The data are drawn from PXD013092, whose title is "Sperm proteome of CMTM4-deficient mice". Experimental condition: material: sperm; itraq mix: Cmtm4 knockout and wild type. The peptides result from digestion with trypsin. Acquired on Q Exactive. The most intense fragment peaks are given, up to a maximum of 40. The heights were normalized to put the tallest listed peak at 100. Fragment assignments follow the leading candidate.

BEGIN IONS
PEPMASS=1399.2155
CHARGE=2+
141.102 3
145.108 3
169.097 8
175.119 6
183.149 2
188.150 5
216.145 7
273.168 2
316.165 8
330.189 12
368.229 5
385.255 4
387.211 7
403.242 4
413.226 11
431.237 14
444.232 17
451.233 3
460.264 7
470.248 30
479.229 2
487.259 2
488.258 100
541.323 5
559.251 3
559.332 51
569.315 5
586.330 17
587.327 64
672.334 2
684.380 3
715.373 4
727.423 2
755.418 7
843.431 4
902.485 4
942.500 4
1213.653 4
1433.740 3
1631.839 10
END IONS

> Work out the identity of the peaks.
488.258	b5
587.327	b6
559.332	a6
470.248	b5-H2O
586.330	y6
431.237	b4
330.189	b3
413.226	b4-H2O
1631.839	y16
169.097	internal PA
316.165	internal PAF
755.418	b8
216.145	b1
460.264	a5
175.119	y1
368.229	y3-NH3
569.315	b6-H2O
188.150	a1
843.431	y8
1213.653	y12
385.255	y3
942.500	y9
715.373	y7
403.242	a4
902.485	b9
145.108	whole tag
141.102	internal PA-CO
1433.740	y14
684.380	b7
727.423	a8
273.168	b2
479.229	internal PAFY

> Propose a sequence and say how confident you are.
  [iTRAQ4plex]-AGGTGVPAFYTPTGYGTLVQEGGSPIR | 99%